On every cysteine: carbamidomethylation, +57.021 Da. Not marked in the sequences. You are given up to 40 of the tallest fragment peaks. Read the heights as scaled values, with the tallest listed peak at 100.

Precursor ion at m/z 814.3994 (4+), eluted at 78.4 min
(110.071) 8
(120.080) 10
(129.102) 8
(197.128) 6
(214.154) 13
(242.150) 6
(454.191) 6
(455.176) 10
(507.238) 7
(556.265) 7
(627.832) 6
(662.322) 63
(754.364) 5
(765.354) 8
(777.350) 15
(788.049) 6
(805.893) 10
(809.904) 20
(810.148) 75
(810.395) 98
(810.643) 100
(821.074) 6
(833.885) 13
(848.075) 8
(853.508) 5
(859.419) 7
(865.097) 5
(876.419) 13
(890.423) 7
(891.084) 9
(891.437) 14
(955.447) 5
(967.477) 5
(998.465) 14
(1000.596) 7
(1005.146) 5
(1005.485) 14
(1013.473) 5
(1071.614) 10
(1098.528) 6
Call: [+42.0106]-LDNLKGTFSQLSELHCDKLHVDPENFR
Reliability: probable, 90%
PTMs: acetylation on the N-terminus
Elemental formula: C142H220N40O46S
Monoisotopic mass: 3253.5826 Da
Error: -4.3 ppm
Intensity explained: 77%
Taxon: Homo sapiens
Measured neutral mass: 3253.568 Da
Order taken from the database: L1-L11, S12-E13, C16-D17, K18-L19, P23-R27
Interpreted peaks: imm. H at 110.071, imm. F at 120.080, QL-CO internal at 214.154, QL internal at 242.150, y8++ at 507.238, y13+++ at 556.265, y10++ at 627.832, y5 at 662.322, y12++ at 765.354, y6 at 777.350, p-H2O++++ at 809.904, p-NH3++++ at 810.148, p-NH3++++ M+1 at 810.395, p-NH3++++ M+2 at 810.643, y13++ at 833.885, b22+++ at 865.097, y7 at 876.419, y14++ at 890.423, y16++ at 998.465, y8 at 1013.473

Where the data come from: Species: Homo sapiens. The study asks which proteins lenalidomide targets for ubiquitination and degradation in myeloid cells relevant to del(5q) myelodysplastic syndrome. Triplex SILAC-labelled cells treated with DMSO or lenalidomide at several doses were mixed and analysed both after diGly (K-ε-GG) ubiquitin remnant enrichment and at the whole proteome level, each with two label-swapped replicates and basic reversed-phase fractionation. Conditions of this sample: extract: whole proteome; method: triplex SILAC (light/medium/heavy), basic reversed-phase fractionation, Q Exactive; silac mix: light lenalidomide 1 uM, medium lenalidomide 10 uM, heavy DMSO; fraction: 18. The peptide ions were fragmented by HCD.